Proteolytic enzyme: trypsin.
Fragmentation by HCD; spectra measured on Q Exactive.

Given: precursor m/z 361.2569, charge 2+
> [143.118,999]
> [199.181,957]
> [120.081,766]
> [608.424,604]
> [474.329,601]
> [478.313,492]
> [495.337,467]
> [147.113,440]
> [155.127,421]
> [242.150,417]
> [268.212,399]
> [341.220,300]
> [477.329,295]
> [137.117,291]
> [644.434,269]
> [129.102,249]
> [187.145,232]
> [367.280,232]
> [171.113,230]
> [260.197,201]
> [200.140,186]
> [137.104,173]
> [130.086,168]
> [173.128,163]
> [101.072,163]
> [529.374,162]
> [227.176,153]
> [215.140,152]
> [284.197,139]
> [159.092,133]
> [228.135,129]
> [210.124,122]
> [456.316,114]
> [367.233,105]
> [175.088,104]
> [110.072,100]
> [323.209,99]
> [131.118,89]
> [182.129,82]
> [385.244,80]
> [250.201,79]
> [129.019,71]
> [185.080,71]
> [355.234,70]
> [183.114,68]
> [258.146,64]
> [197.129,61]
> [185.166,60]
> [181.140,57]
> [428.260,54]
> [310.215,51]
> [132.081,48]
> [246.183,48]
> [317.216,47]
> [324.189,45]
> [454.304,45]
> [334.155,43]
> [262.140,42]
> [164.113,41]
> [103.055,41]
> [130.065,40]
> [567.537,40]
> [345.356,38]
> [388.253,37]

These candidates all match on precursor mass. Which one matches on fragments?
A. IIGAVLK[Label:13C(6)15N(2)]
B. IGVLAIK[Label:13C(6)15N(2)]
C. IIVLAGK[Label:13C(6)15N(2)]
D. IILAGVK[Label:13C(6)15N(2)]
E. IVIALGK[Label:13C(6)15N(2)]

IIGAVLK[Label:13C(6)15N(2)], labeled A. Matched b and y fragment ions: 9 for A, 5 for B, 4 for C, 4 for D and 2 for E.

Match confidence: 0.99
Fragment assignments: 199.18 -> a2, 608.42 -> y6, 478.31 -> y5-NH3, 495.34 -> y5, 155.13 -> y1, 242.15 -> IGA internal, 268.21 -> y2, 341.22 -> IGAV internal, 137.12 -> y1-H2O, 367.28 -> y3, 227.18 -> b2, 284.20 -> b3, 228.14 -> GAV internal, 250.20 -> y2-H2O, 355.23 -> b4, 454.30 -> b5